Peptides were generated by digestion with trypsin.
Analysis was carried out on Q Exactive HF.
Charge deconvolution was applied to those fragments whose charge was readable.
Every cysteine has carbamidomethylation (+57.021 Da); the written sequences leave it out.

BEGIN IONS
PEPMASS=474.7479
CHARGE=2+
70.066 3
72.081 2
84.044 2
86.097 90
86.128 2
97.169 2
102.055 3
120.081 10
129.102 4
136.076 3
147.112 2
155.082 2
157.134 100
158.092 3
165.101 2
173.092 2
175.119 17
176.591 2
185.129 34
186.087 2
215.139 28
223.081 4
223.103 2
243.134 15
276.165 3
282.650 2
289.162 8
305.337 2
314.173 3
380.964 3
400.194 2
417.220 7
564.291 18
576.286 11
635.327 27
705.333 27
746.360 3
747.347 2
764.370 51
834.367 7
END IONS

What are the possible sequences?
AIEAFQNR (0.99)

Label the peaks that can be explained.
Imm-E-H2O 84.04, Imm-L/I 86.10, Imm-E 102.06, Imm-F 120.08, a2+ 157.13, y1-NH3+ 158.09, y1+ 175.12, b2+ 185.13, int. IE-CO 215.14, int. IE 243.13, y4++ 282.65, y2+ 289.16, b3+ 314.17, y3-NH3+ 400.19, y3+ 417.22, y4+ 564.29, y5+ 635.33, y6-H2O+ 746.36, y6-NH3+ 747.35, y6+ 764.37

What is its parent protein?
alanine--glyoxylate transaminase (BJF96_g6233, A0A2J8C0Q0), residues 253 to 260.

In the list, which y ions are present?
y1, y2, y3, y4, y5 and y6.

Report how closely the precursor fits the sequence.
-1.3 ppm, based on a calculated m/z of 474.7485.